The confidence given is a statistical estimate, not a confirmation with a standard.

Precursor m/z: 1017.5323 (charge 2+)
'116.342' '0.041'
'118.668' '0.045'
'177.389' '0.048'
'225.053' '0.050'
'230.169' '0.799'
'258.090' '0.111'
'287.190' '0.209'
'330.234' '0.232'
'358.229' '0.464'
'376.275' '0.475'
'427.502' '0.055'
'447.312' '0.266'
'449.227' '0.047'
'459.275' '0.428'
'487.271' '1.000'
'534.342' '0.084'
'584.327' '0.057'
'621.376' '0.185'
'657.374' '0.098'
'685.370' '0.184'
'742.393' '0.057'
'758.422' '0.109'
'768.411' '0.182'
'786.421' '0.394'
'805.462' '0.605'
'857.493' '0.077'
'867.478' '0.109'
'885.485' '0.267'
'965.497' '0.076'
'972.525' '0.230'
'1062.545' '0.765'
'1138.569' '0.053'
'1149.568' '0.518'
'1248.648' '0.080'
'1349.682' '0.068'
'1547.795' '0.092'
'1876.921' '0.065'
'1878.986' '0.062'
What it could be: {"[TMT6plex]-GAEPTTVSPC[Carbamidomethyl]PSSSAK[TMT6plex]": "firm, 99%"}
PTMs: a TMT 6/10/11-plex tag on the N-terminus, carbamidomethylation on C10 and a TMT 6/10/11-plex tag on K16
Mass error: -0.2 ppm
Explained intensity: 94%
Bonds covered: 14 of 15
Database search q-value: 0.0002
Source protein: Tyrosine-protein kinase Yes (YES1, P07947)
Organism: Homo sapiens
Measured neutral mass: 2033.050 Da
Specificity: one end was not made by the enzyme
Residues the ladder does not order: P11-S12
Assigned peaks:
m/z 487.27: b3
m/z 230.17: cleaved tag
m/z 1062.55: y8
m/z 805.46: y6
m/z 1149.57: y9
m/z 376.28: y1
m/z 358.23: b2
m/z 459.28: a3
m/z 786.42: b6
m/z 885.49: b7
m/z 447.31: y2
m/z 330.23: a2
m/z 972.53: b8
m/z 287.19: b1
m/z 621.38: y4
m/z 685.37: b5
m/z 768.41: b6-H2O
m/z 258.09: internal PC[Carbamidomethyl]
m/z 867.48: b7-H2O
m/z 758.42: a6
m/z 657.37: a5
m/z 1547.80: y13
m/z 534.34: y3
m/z 1248.65: y10
m/z 857.49: a7
m/z 965.50: y7
m/z 1349.68: y11
m/z 584.33: b4

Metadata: The sample was prepared from Homo sapiens. Recorded for this sample: material: lysate mix of HEK293, K-562, HepG2 cells and placenta; method: kinobeads pull-down, TMT labelled. The proteins were cleaved with trypsin.